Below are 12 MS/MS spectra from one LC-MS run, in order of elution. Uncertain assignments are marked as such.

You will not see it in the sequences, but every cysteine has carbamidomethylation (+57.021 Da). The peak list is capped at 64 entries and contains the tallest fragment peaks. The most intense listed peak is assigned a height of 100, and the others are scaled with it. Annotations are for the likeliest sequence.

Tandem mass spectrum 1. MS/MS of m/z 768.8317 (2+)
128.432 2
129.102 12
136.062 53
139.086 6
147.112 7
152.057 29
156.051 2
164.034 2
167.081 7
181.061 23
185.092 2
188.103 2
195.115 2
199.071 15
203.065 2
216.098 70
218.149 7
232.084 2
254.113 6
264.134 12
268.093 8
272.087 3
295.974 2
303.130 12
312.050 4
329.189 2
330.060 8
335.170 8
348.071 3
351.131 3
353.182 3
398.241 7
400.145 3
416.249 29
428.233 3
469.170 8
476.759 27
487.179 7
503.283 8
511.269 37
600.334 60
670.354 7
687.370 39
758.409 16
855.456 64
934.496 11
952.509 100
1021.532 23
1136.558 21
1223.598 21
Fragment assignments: [(147.112, "y1 +K"), (218.149, "y2 +A"), (416.249, "y4 +PT"), (503.283, "y5 +S"), (600.334, "y6 +P"), (687.370, "y7 +S"), (758.409, "y8 +A"), (855.456, "y9 +P"), (428.233, "y9(2+)"), (952.509, "y10 +P"), (476.759, "y10(2+)"), (216.098, "b2 +SQ"), (303.130, "b3 +S"), (129.102, "y1-H2O"), (398.241, "y4-H2O"), (934.496, "y10-H2O"), (1021.532, "y11-H3PO4"), (511.269, "y11-H3PO4(2+)"), (1136.558, "y12-H3PO4"), (1223.598, "y13-H3PO4"), (199.071, "b2-NH3"), (400.145, "b4-H2O"), (487.179, "b5-H3PO4"), (188.103, "a2"), (167.081, "int(SP-H2O)"), (185.092, "int(SP)"), (203.065, "int(SD)"), (353.182, "int(PPAS)")]
Candidate sequences:
  SQSDS(+79.97)PPASPSPTAK (confidence 99%)

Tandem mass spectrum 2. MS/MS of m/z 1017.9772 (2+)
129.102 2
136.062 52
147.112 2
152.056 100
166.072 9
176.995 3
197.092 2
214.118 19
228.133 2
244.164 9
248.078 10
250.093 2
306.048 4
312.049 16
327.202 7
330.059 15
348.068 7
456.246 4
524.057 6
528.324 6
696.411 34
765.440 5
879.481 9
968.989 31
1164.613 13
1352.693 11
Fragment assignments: [(147.112, "y1 +K"), (244.164, "y2 +P"), (528.324, "y5 +GAR"), (696.411, "y7 +PA"), (214.118, "b2 +VN"), (327.202, "b3 +L"), (456.246, "b4 +E"), (129.102, "y1-H2O"), (765.440, "y8-H3PO4"), (879.481, "y9-H3PO4"), (1164.613, "y12-H3PO4"), (1352.693, "y14-H3PO4"), (197.092, "b2-NH3"), (968.989, "p-H3PO4(2+)")]
Candidate sequences:
  VNLEESTGVENS(+79.97)PAGARPK (confidence 99%)

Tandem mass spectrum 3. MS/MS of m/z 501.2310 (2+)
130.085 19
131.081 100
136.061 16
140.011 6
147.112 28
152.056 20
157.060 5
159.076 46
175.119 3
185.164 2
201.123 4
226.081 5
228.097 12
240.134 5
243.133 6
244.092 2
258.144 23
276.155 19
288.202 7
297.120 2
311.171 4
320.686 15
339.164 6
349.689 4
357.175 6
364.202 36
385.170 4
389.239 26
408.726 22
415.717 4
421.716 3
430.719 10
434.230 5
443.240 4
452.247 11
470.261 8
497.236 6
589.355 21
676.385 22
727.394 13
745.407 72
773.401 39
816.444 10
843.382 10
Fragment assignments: [(147.112, "y1 +K"), (276.155, "y2 +E"), (389.239, "y3 +L"), (589.355, "y5 +SL"), (676.385, "y6 +S"), (843.382, "y7 +S(+79.97)"), (159.076, "b2 +SA"), (130.085, "y1-NH3"), (258.144, "y2-H2O"), (745.407, "y7-H3PO4"), (816.444, "y8-H3PO4"), (408.726, "y8-H3PO4(2+)"), (228.097, "b3-H3PO4"), (131.081, "a2"), (452.247, "p-H3PO4(2+)"), (201.123, "int(SL)"), (243.133, "int(LE)")]
Candidate sequences:
  SAS(+79.97)SSLLEK (confidence 99%)

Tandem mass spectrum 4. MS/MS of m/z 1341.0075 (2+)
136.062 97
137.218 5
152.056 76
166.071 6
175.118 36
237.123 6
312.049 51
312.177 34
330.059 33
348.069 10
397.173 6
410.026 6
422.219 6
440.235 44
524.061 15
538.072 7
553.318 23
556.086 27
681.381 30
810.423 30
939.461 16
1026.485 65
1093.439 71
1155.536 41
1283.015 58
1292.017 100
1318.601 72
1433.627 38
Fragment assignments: [(175.118, "y1 +R"), (312.177, "y2 +H"), (440.235, "y3 +Q"), (553.318, "y4 +L"), (681.381, "y5 +Q"), (810.423, "y6 +E"), (939.461, "y7 +E"), (1026.485, "y8 +S"), (1155.536, "y9 +E"), (1318.601, "y10 +Y"), (1433.627, "y11 +D"), (237.123, "a2"), (1292.017, "p-H3PO4(2+)")]
Candidate sequences:
  YTDQS(+79.97)GEEEEDYESEEQLQHR (confidence 55%)
  YT(+79.97)DQSGEEEEDYESEEQLQHR (confidence 40%)

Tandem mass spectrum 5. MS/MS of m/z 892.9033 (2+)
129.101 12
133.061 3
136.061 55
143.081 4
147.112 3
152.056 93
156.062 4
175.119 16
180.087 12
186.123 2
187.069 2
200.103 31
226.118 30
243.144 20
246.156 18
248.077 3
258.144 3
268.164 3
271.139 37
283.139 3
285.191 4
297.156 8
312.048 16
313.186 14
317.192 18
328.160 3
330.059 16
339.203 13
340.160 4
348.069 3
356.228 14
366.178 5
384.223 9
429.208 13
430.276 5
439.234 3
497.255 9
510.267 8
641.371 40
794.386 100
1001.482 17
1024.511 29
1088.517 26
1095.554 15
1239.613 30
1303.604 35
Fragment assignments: [(175.119, "y1 +R"), (246.156, "y2 +A"), (317.192, "y3 +A"), (430.276, "y4 +L"), (641.371, "y6 +PN"), (143.081, "b2 +AA"), (200.103, "b3 +G"), (271.139, "b4 +A"), (384.223, "b5 +L"), (1001.482, "y10-H3PO4"), (1088.517, "y11-H3PO4"), (1303.604, "y14-H3PO4"), (510.267, "b7-H2O"), (243.144, "a4"), (356.228, "a5"), (258.144, "int(LGS)"), (313.186, "int(AGAL)")]
Candidate sequences:
  AAGALGSASS(+79.97)GSM(+15.99)PNLAAR (confidence 50%)
  AAGALGSASSGS(+79.97)M(+15.99)PNLAAR (confidence 40%)
  AAGALGSAS(+79.97)SGSM(+15.99)PNLAAR (confidence 5%)

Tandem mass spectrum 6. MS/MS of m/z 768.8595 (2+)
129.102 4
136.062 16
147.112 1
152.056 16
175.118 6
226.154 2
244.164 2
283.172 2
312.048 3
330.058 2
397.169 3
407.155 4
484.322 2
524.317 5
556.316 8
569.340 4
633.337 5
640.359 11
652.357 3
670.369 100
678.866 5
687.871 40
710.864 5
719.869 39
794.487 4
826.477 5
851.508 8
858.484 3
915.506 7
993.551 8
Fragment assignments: [(175.118, "y1 +R"), (633.337, "y5"), (858.484, "y7 +PK"), (915.506, "y8 +G"), (556.316, "y10(2+) +PV"), (569.340, "y5-CH4SO"), (794.487, "y7-CH4SO"), (851.508, "y8-CH4SO"), (524.317, "y10-CH4SO(2+)"), (719.869, "p-H3PO4(2+)")]
Candidate sequences:
  (+42.01)-S(+79.97)ESPVGPKPTM(+15.99)LR (confidence 45%)
  (+42.01)-SES(+79.97)PVGPKPTM(+15.99)LR (confidence 45%)

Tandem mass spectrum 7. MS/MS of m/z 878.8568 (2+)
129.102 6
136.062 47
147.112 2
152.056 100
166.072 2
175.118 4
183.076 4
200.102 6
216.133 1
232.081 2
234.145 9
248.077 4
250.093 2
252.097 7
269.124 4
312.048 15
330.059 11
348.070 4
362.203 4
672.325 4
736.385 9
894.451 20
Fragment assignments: [(147.112, "y1 +K"), (234.145, "y2 +S"), (362.203, "y3 +Q"), (736.385, "y7"), (894.451, "y9 +GT"), (200.102, "b2 +AQ"), (129.102, "y1-H2O"), (216.133, "y2-H2O"), (183.076, "b2-NH3"), (269.124, "b3-H3PO4")]
Candidate sequences:
  AQS(+79.97)TDS(+79.97)LGTSSSLQSK (confidence 60%)
  AQS(+79.97)T(+79.97)DSLGTSSSLQSK (confidence 15%)
  AQST(+79.97)DS(+79.97)LGTSSSLQSK (confidence 10%)

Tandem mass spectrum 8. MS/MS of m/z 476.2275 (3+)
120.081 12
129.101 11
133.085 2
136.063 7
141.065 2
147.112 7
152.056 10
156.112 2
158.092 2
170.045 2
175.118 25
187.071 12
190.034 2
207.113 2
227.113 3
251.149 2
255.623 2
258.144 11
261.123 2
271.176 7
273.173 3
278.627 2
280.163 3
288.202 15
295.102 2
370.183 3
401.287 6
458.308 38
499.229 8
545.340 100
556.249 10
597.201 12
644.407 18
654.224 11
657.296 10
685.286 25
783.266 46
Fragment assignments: [(175.118, "y1 +R"), (288.202, "y2 +L"), (401.287, "y3 +L"), (458.308, "y4 +G"), (545.340, "y5 +S"), (273.173, "y5(2+)"), (644.407, "y6 +V"), (597.201, "b5"), (654.224, "b6 +G"), (783.266, "b7 +E"), (158.092, "y1-NH3"), (271.176, "y2-NH3"), (227.113, "b2-NH3"), (370.183, "b4-H3PO4"), (499.229, "b5-H3PO4"), (556.249, "b6-H3PO4"), (278.627, "b6-H3PO4(2+)"), (685.286, "b7-H3PO4"), (187.071, "int(GE)"), (258.144, "int(SGL)")]
Candidate sequences:
  SRS(+79.97)GEGEVSGLLR (confidence 90%)
  S(+79.97)RSGEGEVSGLLR (confidence 10%)

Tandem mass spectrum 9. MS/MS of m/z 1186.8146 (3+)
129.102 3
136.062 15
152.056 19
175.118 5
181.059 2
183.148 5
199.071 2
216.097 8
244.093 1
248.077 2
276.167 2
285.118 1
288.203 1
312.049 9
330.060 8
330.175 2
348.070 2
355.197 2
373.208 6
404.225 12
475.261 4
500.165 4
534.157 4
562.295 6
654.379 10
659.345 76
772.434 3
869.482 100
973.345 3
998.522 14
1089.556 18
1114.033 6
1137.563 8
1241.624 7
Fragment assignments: [(175.118, "y1 +R"), (276.167, "y2 +T"), (404.225, "y4 +GA"), (475.261, "y5 +A"), (562.295, "y6 +S"), (659.345, "y7 +P"), (330.175, "y7(2+)"), (772.434, "y8 +L"), (869.482, "y9 +P"), (998.522, "y10 +E"), (1241.624, "y12 +DQ"), (216.097, "b2 +SQ"), (199.071, "b2-NH3"), (285.118, "b3-H3PO4"), (244.093, "int(DQ)")]
Candidate sequences:
  SQS(+79.97)ELDDQHDYDSVASDEDTDQEPLPSAGATR (confidence 40%)
  SQSELDDQHDYDS(+79.97)VASDEDTDQEPLPSAGATR (confidence 20%)
  SQSELDDQHDYDSVAS(+79.97)DEDTDQEPLPSAGATR (confidence 20%)
  SQSELDDQHDYDSVASDEDT(+79.97)DQEPLPSAGATR (confidence 5%)

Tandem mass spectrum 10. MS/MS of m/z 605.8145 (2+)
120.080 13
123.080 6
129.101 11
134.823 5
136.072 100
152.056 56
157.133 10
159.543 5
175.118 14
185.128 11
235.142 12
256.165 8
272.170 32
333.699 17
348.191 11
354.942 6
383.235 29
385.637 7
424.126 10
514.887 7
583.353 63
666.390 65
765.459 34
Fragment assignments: [(175.118, "y1 +R"), (272.170, "y2 +P"), (583.353, "y5 +PTI"), (185.128, "b2 +LA"), (348.191, "b3 +Y"), (666.390, "y6-H3PO4"), (333.699, "y6-H3PO4(2+)"), (765.459, "y7-H3PO4"), (383.235, "y7-H3PO4(2+)"), (157.133, "a2")]
Candidate sequences:
  LAYVT(+79.97)PTIPR (confidence 99%)

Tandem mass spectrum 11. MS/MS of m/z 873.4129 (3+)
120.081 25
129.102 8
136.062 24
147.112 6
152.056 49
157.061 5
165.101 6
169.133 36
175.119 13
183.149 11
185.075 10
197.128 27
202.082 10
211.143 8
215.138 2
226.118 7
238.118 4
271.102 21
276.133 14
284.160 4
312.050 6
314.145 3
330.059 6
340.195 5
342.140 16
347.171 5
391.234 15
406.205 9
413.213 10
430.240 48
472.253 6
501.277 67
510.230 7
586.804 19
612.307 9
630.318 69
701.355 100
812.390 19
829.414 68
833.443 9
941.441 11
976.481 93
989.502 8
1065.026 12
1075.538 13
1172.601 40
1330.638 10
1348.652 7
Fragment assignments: [(175.119, "y1 +R"), (430.240, "y4 +PSA"), (501.277, "y5 +A"), (630.318, "y6 +E"), (701.355, "y7 +A"), (829.414, "y8 +Q"), (976.481, "y9 +F"), (1172.601, "y11 +PV"), (586.804, "y11(2+)"), (202.082, "b2 +SN"), (413.213, "y4-NH3"), (612.307, "y6-H2O"), (812.390, "y8-NH3"), (406.205, "y8-H2O(2+)"), (271.102, "b3-H3PO4"), (342.140, "b4-H3PO4"), (1348.652, "b14-H3PO4"), (169.133, "int(PV-CO)"), (183.149, "int(PL-CO)"), (197.128, "int(PV)"), (211.143, "int(PL)"), (276.133, "int(FQ)"), (284.160, "int(SPV)"), (347.171, "int(FQA)"), (472.253, "int(PVFQ)"), (120.081, "imm. F")]
Candidate sequences:
  SNS(+79.97)APLIHGLSDSSPVFQAEAPSAR (confidence 60%)
  SNSAPLIHGLS(+79.97)DSSPVFQAEAPSAR (confidence 15%)
  SNSAPLIHGLSDSS(+79.97)PVFQAEAPSAR (confidence 10%)
  S(+79.97)NSAPLIHGLSDSSPVFQAEAPSAR (confidence 5%)

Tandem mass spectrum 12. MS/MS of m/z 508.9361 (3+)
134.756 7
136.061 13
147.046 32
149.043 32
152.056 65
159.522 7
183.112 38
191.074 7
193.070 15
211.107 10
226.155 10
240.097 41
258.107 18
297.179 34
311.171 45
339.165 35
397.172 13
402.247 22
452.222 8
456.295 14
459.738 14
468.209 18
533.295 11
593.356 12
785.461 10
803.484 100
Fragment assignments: [(456.295, "y4"), (593.356, "y5 +H"), (297.179, "y5(2+)"), (803.484, "y7 +PL"), (402.247, "y7(2+)"), (258.107, "int(ADA)")]
Candidate sequences:
  AS(+79.97)LADALPLHIAPR (confidence 60%)

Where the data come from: Sample: Mus musculus. The study asks how doxorubicin-induced reprogramming of tumour endothelial cells alters angiocrine signalling and promotes chemoresistance in the MMTV-PyMT mouse breast cancer model. For phosphoproteomics, MMTV-PyMT tumour-derived cancer cells were primed with conditioned media from tumour endothelial cells treated with vehicle or doxorubicin, then treated with vehicle (PBS) or doxorubicin for 45 minutes or 2 days. Experimental condition: strain: MMTV-PyMT tumour-derived cancer cells; material: cultured tumour epithelial cells; time: 2 days; extract: phosphopeptides (TiO2 enrichment). The peptides result from digestion with trypsin. MS used: Q Exactive.